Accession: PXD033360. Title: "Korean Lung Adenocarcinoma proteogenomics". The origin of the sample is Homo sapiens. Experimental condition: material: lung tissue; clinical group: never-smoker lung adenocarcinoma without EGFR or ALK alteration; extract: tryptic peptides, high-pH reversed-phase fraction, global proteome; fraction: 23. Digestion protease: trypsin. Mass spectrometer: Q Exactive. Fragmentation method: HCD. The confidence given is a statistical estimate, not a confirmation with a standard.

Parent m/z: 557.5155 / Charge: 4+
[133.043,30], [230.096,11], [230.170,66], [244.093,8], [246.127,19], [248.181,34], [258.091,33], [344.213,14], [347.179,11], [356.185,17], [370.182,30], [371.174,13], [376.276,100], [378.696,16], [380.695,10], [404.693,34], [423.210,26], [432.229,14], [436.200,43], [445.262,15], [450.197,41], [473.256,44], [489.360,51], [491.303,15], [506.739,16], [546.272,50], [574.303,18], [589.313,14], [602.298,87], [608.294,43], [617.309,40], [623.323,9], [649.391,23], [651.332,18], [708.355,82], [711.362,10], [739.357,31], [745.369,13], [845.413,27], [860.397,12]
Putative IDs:
  (tmt)-NEEHC(cam)LPC(cam)LHGC(cam)DK(tmt): confident, 99%
Modifications: a TMT 6/10/11-plex tag on the N-terminus, carbamidomethylation on C5, carbamidomethylation on C8, carbamidomethylation on C12 and a TMT 6/10/11-plex tag on K14
Monoisotopic mass: 2226.0386 Da
Mass error: -2.5 ppm
Cleavages seen: 11 of 13
Protein match: E3 ubiquitin-protein ligase MYCBP2 (MYCBP2, O75592)
Residues: 4402-4415
Measured neutral mass: 2226.033 Da
Labelled peaks: 133.043 is imm. C(cam); 230.096 is PC(cam)-CO internal; 230.170 is intact tag; 258.091 is PC(cam) internal; 344.213 is b(1); 370.182 is b(4)(2+); 371.174 is C(cam)LP internal; 376.276 is y(1); 423.210 is y(5)(2+); 445.262 is a(2); 450.197 is b(5)(2+); 473.256 is b(2); 491.303 is y(2); 506.739 is b(6)(2+); 574.303 is a(3); 602.298 is b(3); 608.294 is y(8)(2+); 651.332 is y(3); 708.355 is y(4); 711.362 is a(4); 739.357 is b(4); 845.413 is y(5)